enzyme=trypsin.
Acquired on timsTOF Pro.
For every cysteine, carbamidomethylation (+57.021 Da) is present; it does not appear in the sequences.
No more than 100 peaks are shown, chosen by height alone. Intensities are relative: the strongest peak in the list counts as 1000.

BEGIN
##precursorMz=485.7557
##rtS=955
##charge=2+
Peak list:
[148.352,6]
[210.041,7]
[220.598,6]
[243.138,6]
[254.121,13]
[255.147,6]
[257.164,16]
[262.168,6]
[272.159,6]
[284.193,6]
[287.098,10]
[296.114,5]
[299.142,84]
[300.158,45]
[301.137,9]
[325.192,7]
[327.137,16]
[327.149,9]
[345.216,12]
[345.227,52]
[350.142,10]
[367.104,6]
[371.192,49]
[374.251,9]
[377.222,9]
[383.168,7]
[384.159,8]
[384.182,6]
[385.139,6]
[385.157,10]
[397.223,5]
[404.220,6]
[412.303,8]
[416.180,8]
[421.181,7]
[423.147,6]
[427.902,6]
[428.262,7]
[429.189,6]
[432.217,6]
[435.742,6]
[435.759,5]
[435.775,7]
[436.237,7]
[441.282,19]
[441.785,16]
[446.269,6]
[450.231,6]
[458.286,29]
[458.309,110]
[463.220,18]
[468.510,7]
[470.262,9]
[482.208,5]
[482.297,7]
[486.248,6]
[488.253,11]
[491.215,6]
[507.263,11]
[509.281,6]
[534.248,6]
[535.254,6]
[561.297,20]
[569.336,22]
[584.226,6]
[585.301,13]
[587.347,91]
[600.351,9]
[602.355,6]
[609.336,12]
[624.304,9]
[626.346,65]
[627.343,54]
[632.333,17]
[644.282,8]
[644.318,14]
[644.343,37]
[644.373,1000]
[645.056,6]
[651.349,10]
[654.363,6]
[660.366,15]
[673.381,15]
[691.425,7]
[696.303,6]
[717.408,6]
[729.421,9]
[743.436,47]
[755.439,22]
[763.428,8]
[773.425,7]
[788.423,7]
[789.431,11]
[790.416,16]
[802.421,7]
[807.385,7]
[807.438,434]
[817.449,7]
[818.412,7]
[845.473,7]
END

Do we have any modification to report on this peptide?
None to report.

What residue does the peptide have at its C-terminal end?
Arginine, written R.

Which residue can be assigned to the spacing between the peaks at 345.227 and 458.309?
The gap is 113.082, which matches leucine or isoleucine (L/I), residue mass 113.084.

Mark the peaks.
345.227 (y3), 458.309 (y4), 587.347 (y5), 644.373 (y6), 807.438 (y7), 404.220 (y7^2), 327.137 (b2), 384.159 (b3), 257.164 (y2-NH3), 441.282 (y4-NH3), 569.336 (y5-H2O), 789.431 (y7-H2O), 790.416 (y7-NH3), 299.142 (a2), 300.158 (GEL internal), 371.192 (GELA internal), 463.220 (YGEL internal)

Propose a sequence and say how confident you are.
YYGELAVR - very high

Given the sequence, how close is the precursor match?
Taking 485.7533 as the calculated m/z, the error equals +5.0 ppm.

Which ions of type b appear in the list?
b2 and b3.